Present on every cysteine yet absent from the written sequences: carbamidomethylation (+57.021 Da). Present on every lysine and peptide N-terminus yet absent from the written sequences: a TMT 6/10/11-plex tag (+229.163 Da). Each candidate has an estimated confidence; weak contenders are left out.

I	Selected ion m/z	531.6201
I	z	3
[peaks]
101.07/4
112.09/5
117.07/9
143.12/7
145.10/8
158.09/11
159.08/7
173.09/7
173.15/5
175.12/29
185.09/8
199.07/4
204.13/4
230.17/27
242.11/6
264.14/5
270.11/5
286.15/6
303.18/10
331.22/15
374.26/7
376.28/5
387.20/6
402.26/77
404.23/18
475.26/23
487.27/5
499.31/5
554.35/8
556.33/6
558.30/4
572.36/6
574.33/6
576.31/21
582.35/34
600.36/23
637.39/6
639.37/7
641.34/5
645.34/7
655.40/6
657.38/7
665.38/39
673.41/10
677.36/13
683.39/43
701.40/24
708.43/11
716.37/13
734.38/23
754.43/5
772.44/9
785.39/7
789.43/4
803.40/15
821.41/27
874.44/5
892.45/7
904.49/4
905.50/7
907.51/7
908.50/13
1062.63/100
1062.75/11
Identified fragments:
- 175.12: y1 +R
- 303.18: y3 +GA
- 404.23: y4 +T
- 475.26: y5 +A
- 576.31: y6 +T
- 677.36: y7 +T
- 734.38: y8 +G
- 821.41: y9 +S
- 892.45: y10 +A
- 331.22: b1 +T
- 402.26: b2 +A
- 499.31: b3 +P
- 600.36: b4 +T
- 701.40: b5 +T
- 772.44: b6 +A
- 158.09: y1-NH3
- 286.15: y3-NH3
- 387.20: y4-NH3
- 558.30: y6-H2O
- 716.37: y8-H2O
- 803.40: y9-H2O
- 874.44: y10-H2O
- 582.35: b4-H2O
- 683.39: b5-H2O
- 754.43: b6-H2O
- 374.26: a2
- 572.36: a4
- 673.41: a5
- 145.10: internal TA-CO
- 159.08: internal AS
- 173.09: internal TA
- 112.09: R-NH3 immonium
- 230.17: cleaved tag
Candidate peptides:
- TAPTTASGTTATGAR | 0.99
Molecular formula: C62[13C]4H114N19[15N]O25
Theoretical neutral mass: 1591.8369 Da
Intensity explained: 62%
Cleavages seen: 13 of 14
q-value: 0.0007
Taxon: Cupriavidus necator
Cleavage: one end was not made by the enzyme
Residues the ladder does not order: G13-A14

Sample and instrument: The sample comes from Cupriavidus necator H16. Proteolytic enzyme: trypsin. The data come from Q Exactive. Note that fragments of known charge are reported as if singly charged.